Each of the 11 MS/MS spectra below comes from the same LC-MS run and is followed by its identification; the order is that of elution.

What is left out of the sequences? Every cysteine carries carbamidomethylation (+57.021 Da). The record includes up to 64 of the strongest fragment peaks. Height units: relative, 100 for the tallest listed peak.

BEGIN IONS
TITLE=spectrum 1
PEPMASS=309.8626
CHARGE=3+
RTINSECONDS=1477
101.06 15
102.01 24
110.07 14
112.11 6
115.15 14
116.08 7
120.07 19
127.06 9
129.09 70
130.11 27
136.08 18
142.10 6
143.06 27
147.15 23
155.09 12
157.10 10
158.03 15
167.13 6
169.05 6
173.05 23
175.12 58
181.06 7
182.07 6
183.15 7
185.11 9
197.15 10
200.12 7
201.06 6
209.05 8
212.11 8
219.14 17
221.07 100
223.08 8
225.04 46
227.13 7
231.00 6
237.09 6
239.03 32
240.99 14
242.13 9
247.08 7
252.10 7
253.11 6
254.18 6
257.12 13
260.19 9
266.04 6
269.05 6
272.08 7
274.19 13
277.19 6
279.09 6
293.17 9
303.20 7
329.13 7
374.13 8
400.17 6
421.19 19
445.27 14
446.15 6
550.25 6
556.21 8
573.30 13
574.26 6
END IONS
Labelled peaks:
  175.12 y1 +R
  303.20 y2 +K
  374.13 y3 +A
  445.27 y4 +A
  223.08 y4^2
  573.30 y5 +Q
  185.11 b2 +IA
  158.03 y1-17
  167.13 b2-18
  157.10 a2 or y1-18
  446.15 y4 iso1
  574.26 y5 iso1
Peptide call: IAGIQAAKR
Estimated probability: 0.90
Intensity explained: 17%
Bond coverage: 6 of 8
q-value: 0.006
Protein: Cyclic pyranopterin monophosphate synthase (moaC, P0A740)
Species: Escherichia coli

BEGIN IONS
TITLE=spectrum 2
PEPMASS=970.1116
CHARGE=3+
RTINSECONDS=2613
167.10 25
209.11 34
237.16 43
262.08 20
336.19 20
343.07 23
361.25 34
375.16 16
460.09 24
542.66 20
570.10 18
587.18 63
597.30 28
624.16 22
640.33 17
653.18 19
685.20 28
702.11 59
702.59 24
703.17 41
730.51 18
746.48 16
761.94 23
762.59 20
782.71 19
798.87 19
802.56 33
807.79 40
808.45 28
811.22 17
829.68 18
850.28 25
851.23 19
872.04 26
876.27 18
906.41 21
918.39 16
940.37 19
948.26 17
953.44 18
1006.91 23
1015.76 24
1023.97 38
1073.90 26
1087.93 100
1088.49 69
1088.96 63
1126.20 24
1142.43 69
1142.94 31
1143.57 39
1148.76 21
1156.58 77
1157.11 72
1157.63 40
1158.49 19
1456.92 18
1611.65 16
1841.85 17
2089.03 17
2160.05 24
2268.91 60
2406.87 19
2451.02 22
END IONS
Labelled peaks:
  262.08 y2 +DK
  361.25 y3 +V
  460.09 y4 +V
  597.30 y5 +H
  918.39 y25^3
  343.07 b3 +RGE
  587.18 b5 +ED
  702.11 b6 +D
  542.66 b10^2
  624.16 b11^2 +Y
  640.33 b17^3
  1023.97 b18^2 +E
  1087.93 b20^2 +AG
  1156.58 b21^2 +H
  2089.03 y19-17
  570.10 b5-17
  685.20 b6-17
  850.28 b23^3 or y23-18^3
Peptide call: RGEEDDTSGHYLRDSAQEAGHHVVDK
Estimated probability: 0.90
Intensity explained: 33%
Bond coverage: 13 of 25
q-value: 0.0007
Protein: Molybdenum cofactor biosynthesis protein B (moaB, P0AF00)
Species: Escherichia coli

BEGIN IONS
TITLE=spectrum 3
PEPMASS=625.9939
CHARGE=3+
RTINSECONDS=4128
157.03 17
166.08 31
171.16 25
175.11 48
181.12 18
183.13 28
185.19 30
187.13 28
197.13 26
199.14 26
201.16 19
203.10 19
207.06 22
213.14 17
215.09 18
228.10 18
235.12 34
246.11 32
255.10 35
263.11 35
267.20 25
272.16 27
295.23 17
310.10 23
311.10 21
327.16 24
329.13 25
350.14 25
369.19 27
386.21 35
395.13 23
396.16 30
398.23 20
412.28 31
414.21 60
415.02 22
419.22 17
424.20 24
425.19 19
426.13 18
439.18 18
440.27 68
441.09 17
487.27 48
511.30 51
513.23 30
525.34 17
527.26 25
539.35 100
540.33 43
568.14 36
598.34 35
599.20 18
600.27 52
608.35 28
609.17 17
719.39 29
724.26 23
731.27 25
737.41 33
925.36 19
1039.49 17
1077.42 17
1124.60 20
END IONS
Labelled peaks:
  724.26 y6
  419.22 y7^2 +L
  414.21 y11^3
  327.16 b3 +RVA
  440.27 b4 +L
  539.35 b5 +V
  737.41 b7 +PT
  369.19 b7^2
  925.36 b9 +MG
  1039.49 b10 +N
  731.27 b14^2
  398.23 y3-17
  228.10 a2
  441.09 b4 iso1
  540.33 b5 iso1
Peptide call: RVALVPTMGNLHDGHMK
Estimated probability: 0.99
Intensity explained: 28%
Bond coverage: 9 of 16
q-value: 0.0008
Protein: Pantothenate synthetase (panC, Q8X930)
Species: Escherichia coli

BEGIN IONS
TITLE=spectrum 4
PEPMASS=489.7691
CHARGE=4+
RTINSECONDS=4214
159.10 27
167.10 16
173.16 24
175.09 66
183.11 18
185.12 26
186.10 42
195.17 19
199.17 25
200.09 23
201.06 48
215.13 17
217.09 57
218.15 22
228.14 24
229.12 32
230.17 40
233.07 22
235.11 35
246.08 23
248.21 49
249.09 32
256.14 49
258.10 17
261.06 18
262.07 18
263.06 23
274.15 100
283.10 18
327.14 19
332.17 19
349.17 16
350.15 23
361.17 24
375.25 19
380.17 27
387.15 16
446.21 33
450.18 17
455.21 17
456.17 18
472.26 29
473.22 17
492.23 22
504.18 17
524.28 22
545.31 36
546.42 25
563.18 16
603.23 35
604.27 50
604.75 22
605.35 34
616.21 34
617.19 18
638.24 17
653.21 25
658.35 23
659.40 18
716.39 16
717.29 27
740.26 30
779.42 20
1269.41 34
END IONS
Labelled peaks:
  332.17 y3 +GKK
  446.21 y4 +N
  545.31 y5 +V
  658.35 y6 +I
  361.17 y10^3
  604.75 y11^2 +K
  263.06 b2 +FD
  235.11 a2
  492.23 a5
Peptide call: FDGTVEVKDGHLIVNGKK
Estimated probability: 0.99
Intensity explained: 13%
Bond coverage: 7 of 17
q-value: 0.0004
Protein: Glyceraldehyde-3-phosphate dehydrogenase A (gapA, P0A9B4)
Species: Escherichia coli

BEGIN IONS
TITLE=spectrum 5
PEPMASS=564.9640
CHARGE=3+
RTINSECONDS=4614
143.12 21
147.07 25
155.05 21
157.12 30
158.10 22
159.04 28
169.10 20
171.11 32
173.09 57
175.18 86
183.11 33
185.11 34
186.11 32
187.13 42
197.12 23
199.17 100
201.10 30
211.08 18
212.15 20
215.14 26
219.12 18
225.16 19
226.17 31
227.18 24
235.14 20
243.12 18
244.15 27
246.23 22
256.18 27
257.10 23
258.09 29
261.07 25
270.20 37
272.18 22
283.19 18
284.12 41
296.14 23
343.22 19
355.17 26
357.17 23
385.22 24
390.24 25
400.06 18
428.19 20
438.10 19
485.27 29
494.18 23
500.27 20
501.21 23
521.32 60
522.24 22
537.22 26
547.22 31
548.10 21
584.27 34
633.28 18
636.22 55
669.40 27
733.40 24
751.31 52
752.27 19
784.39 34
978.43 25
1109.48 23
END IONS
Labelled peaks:
  175.18 y1 +R
  390.24 y3 +SK
  521.32 y4 +M
  261.07 y4^2
  636.22 y5 +D
  751.31 y6 +D
  978.43 y8 +NI
  1109.48 y9 +M
  485.27 b5
  243.12 b5^2
  584.27 b6 +V
  157.12 y1-18
  212.15 b2-18
  355.17 b4-17
  522.24 y4 iso1
  752.27 y6 iso1
Peptide call: KTAALVMNIDDMSKR
Estimated probability: 0.98
Intensity explained: 29%
Bond coverage: 8 of 14
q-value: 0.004
Protein: UDP-3-O-(3-hydroxymyristoyl)glucosamine N-acyltransferase (lpxD, P65323)
Species: Escherichia coli

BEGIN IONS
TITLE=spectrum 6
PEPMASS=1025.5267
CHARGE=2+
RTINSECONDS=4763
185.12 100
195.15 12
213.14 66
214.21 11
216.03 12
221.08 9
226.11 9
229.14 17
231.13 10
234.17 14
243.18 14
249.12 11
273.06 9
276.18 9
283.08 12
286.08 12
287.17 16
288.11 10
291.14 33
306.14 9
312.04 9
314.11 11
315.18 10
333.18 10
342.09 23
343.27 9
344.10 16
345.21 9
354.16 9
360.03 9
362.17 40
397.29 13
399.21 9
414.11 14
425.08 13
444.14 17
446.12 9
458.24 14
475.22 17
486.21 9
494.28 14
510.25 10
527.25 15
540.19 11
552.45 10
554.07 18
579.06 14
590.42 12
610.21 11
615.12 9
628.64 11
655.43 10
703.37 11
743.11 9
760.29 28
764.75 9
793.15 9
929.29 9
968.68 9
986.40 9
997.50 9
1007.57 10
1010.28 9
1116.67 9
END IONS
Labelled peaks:
  234.17 y2 +SK
  291.14 y3 +G
  362.17 y4 +A
  475.22 y5 +I
  703.37 y7 +ID
  760.29 y8 +G
  1116.67 y12
  213.14 b2 +VI
  342.09 b3 +E
  458.24 y5-17
  195.15 b2-18
  185.12 a2
  314.11 a3
  590.42 y6 or b5
Peptide call: VIETFGASEGGNKGIDIAGSK
Estimated probability: 0.99
Intensity explained: 42%
Bond coverage: 9 of 20
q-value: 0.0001
Protein: Murein hydrolase activator NlpD (nlpD, P0ADA3)
Species: Escherichia coli

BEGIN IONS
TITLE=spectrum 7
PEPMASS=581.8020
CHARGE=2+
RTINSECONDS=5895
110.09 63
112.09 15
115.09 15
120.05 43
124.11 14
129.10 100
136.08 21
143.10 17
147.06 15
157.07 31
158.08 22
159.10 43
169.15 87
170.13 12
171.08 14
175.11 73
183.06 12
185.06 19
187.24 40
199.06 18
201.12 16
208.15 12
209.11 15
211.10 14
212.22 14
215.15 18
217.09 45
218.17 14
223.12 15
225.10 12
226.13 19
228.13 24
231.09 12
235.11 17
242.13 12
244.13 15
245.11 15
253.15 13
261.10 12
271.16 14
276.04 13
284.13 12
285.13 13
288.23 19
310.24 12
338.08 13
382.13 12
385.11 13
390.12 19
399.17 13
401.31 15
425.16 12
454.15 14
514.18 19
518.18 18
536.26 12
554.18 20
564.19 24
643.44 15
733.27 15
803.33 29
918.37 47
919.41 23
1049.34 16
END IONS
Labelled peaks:
  175.11 y1 +R
  288.23 y2 +I
  401.31 y3 +I
  514.18 y4 +L
  643.44 y5 +E
  803.33 y6 +C
  918.37 y7 +D
  1049.34 y8 +M
  157.07 y1-18
  271.16 y2-17
  217.09 a2
  919.41 y7 iso1
Peptide call: LMDCELIIR
Estimated probability: 0.99
Intensity explained: 24%
Bond coverage: 8 of 8
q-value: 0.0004
Protein: HTH-type transcriptional repressor CytR (cytR, P0ACN9)
Species: Escherichia coli

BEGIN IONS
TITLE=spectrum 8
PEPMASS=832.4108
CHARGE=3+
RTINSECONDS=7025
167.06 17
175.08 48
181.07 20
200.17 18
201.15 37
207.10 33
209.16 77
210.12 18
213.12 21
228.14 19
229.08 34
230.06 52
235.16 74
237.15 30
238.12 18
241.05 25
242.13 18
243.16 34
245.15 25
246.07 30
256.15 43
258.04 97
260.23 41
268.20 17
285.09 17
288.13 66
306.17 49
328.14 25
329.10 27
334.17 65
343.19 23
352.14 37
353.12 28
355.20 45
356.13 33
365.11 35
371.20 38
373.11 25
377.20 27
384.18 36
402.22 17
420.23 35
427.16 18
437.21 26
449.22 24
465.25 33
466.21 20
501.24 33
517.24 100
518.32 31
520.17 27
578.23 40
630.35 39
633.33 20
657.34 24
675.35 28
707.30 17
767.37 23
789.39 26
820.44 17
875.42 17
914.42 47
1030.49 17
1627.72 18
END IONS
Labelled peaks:
  175.08 y1 +R
  402.22 y3 +VQ
  501.24 y4 +V
  630.35 y5 +E
  767.37 y6 +H
  914.42 y7 +F
  465.25 y11^3
  285.09 y2-18
  243.16 a3
  384.18 y3-18 or y6^2
Peptide call: AAQEDILKAYEAYDFHEVVQR
Estimated probability: 0.90
Intensity explained: 16%
Bond coverage: 7 of 20
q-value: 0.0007
Protein: Isoleucine--tRNA ligase (ileS, Q8XA49)
Species: Escherichia coli

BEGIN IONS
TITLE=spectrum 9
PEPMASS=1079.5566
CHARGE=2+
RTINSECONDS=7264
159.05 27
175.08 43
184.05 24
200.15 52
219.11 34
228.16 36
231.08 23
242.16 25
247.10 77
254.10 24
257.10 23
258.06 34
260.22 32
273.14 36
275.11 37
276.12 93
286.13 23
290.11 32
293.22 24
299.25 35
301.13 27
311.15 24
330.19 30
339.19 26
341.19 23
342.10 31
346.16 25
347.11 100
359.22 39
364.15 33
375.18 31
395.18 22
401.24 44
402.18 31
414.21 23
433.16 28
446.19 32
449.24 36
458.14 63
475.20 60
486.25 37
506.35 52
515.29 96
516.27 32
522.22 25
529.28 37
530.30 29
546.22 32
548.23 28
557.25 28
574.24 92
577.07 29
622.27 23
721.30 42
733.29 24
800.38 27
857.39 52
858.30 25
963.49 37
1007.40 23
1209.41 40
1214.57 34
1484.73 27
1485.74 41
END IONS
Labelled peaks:
  175.08 y1 +R
  515.29 y4 +LVQ
  800.38 y7 +IGD
  963.49 y8 +Y
  1484.73 y13
  159.05 b2 +SA
  273.14 b3 +N
  433.16 b4 +C
  546.22 b5 +L
  286.13 y2-17
  529.28 b5-17
  857.39 b8-17
  516.27 y4 iso1
  858.30 b8-17 iso1
Peptide call: SANCLKAEAIHYIGDLVQR
Estimated probability: 0.99
Intensity explained: 22%
Bond coverage: 9 of 18
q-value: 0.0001
Protein: DNA-directed RNA polymerase subunit alpha (rpoA, P0A7Z6)
Species: Escherichia coli

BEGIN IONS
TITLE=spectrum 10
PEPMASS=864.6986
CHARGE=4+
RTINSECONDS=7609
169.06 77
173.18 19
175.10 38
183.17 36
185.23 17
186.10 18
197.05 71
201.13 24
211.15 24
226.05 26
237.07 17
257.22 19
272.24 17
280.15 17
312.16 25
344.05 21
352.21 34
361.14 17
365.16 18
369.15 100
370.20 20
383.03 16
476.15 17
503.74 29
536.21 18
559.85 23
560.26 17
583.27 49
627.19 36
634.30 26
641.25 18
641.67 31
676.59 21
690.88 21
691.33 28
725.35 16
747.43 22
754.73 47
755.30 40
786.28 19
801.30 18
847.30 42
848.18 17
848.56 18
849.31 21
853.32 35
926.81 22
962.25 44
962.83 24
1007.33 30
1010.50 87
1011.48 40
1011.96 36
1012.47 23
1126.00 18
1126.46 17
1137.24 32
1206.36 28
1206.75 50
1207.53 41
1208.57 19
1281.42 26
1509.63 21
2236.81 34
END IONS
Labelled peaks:
  175.10 y1 +R
  272.24 y2 +P
  369.15 y3 +P
  583.27 y5 +TL
  847.30 y7 +TY
  1010.50 y8 +Y
  1206.75 y10 +PV
  849.31 b8
  1281.42 b12
  641.25 b12^2
  691.33 b13^2 +V
  754.73 b14^2 +Q
  536.21 b15^3 +P
  853.32 b16^2 +V
  926.81 b17^2 +F
  962.25 b18^2 +A
  1011.96 b19^2 +V
  1126.00 b21^2 +LD
  1126.46 b11-18
  185.23 y3^2 or b2-18
  370.20 y3 iso1
  848.18 y7 iso1
Peptide call: TTGDKQAFHSAHVQPVFAVLDPVYTYTLPPR
Estimated probability: 0.99
Intensity explained: 41%
Bond coverage: 16 of 30
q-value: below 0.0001
Protein: NADPH-dependent aldehyde reductase YqhD (yqhD, Q46856)
Species: Escherichia coli

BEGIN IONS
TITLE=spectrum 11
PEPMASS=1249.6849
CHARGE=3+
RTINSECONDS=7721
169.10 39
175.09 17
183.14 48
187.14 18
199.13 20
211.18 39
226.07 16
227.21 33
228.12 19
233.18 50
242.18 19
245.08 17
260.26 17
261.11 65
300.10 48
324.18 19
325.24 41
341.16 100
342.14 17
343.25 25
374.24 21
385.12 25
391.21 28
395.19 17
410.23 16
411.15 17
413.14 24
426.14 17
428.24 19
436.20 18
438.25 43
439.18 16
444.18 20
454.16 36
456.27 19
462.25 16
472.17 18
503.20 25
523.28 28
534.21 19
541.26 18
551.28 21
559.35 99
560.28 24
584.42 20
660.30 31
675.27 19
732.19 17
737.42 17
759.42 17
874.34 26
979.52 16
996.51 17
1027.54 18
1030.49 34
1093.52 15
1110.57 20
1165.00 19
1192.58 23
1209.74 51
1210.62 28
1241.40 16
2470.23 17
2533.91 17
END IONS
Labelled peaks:
  260.26 y2 +LK
  391.21 y3 +M
  462.25 y4 +A
  559.35 y5 +P
  660.30 y6 +T
  759.42 y7 +V
  874.34 y8 +D
  1030.49 y10 +GV
  242.18 b2 +KI
  343.25 b3 +T
  456.27 b4 +L
  584.42 b5 +Q
  996.51 b9
  1110.57 b10 +N
  1209.74 b11 +V
  374.24 y3-17
  444.18 y4-18
  541.26 y5-18
  325.24 b3-18
  737.42 b7-18
  979.52 b9-17
  1093.52 b10-17
  1192.58 b11-17
  428.24 a4
  560.28 y5 iso1
  1210.62 b11 iso1
Peptide call: KITLQNGKLNVPENPIIPYIEGDGIGVDVTPAMLK
Estimated probability: 0.90
Intensity explained: 40%
Bond coverage: 15 of 34
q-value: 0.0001
Protein: Isocitrate dehydrogenase [NADP] (icd, P08200)
Species: Escherichia coli

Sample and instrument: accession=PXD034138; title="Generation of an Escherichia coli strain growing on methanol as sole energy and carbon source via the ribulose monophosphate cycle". The sample comes from Escherichia coli. The study compares the proteome of an ancestral methanol-dependent Escherichia coli strain (BW25113 ΔfrmA ΔtpiA expressing mdh, hps and phi) grown on methanol plus pyruvate with that of an evolved synthetic methylotroph grown on methanol alone. Five biological replicate cultures per strain were harvested at mid-exponential phase and analysed by label-free proteomics. Sample conditions: material: cells. Proteolysis: trypsin. Instrument for these spectra: Orbitrap Fusion Lumos. Fragment tolerance: 0.5 m/z.